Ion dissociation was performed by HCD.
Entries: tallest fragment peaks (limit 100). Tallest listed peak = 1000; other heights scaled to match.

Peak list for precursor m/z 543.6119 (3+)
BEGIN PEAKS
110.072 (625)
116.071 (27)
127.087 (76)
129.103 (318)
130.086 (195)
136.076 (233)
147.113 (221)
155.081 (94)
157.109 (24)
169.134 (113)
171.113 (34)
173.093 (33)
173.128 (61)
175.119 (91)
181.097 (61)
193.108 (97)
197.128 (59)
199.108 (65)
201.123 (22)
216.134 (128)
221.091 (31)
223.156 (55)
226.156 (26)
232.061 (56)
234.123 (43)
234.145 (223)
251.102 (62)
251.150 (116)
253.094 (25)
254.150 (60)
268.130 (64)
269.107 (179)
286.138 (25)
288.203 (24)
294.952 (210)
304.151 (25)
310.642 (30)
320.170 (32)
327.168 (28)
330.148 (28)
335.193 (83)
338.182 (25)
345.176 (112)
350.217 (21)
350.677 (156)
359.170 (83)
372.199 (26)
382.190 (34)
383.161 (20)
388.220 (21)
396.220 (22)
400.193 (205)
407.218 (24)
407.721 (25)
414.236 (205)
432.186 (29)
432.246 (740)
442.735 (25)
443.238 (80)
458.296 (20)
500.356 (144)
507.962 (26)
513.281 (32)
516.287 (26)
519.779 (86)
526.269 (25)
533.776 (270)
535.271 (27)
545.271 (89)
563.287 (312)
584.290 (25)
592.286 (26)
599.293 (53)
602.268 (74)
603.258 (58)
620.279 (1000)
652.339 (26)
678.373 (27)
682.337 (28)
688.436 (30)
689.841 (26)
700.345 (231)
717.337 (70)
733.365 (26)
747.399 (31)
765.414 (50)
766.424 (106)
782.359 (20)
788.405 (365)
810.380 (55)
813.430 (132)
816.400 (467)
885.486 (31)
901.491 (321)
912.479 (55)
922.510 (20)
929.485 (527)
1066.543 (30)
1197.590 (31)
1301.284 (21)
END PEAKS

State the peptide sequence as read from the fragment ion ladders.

With a charge of 3+, the precursor at m/z 543.6119 amounts to 1627.814 Da as a neutral molecule.

y series (read from the C-terminus; start 19.018, water plus a proton):
y1 147.113: +128.095 = K
y2 234.145: +87.032 = S
y3 335.193: +101.048 = T
y4 432.246: +97.053 = P
y5 563.287: +131.041 = M
y6 700.345: +137.058 = H
y7 813.430: +113.085 = L/I
Gap between the last y ion and the whole peptide (MH+): 815.39 = a gap, not read here

Starting from a proton (1.007), the b series reads from the N-terminus:
b ion 400.193: +399.186 = a gap, not read here
b ion 620.279: +220.086 = a gap (could be G + Y, in either order)
b ion 717.337: +97.058 = P
b ion 816.400: +99.063 = V
b ion 929.485: +113.085 = L/I
b ion 1066.543: +137.058 = H
b ion 1197.590: +131.047 = M

That gives <399.186><220.086>PVLHMPTSK; these steps do not settle the rest. Mass does not tell L from I, so L stands for either.

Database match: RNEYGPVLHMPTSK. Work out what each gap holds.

RNE weighs 399.187, for the gap of 399.186.
YG weighs 220.085, for the gap of 220.086.
Whole peptide: calculated 1627.814 Da, measured 1627.814.

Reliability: confident, 99%
Peak identities: imm H at 110.072, int GP-CO at 127.087, y1-H2O at 129.103, y1-NH3 at 130.086, imm Y at 136.076, y1 at 147.113, int GP at 155.081, int PV-CO at 169.134, int PT-CO at 171.113, int PT-H2O at 181.097, int PV at 197.128, int PT at 199.108, y2-H2O at 216.134, int YG at 221.091, int LH-CO at 223.156, y2 at 234.145, int LH at 251.150, int GPV at 254.150, int PTS-H2O at 268.130, int HM at 269.107, int PTS at 286.138, b5++ at 310.642, int MPT at 330.148, y3 at 335.193, int VLH at 350.217, y6++ at 350.677, b6++ at 359.170, a3 at 372.199, int LHM at 382.190, b3 at 400.193, y7++ at 407.218, y7++ 13C at 407.721, y4-H2O at 414.236, y4 at 432.246, b9++ at 533.776, y5-H2O at 545.271, y5 at 563.287, a5 at 592.286, b10++ at 599.293, b5-H2O at 602.268, b5-NH3 at 603.258, b5 at 620.279, y6-H2O at 682.337, y6 at 700.345, b6 at 717.337, a7 at 788.405, y7 at 813.430, b7 at 816.400, a8 at 901.491, b8 at 929.485, b9 at 1066.543, b10 at 1197.590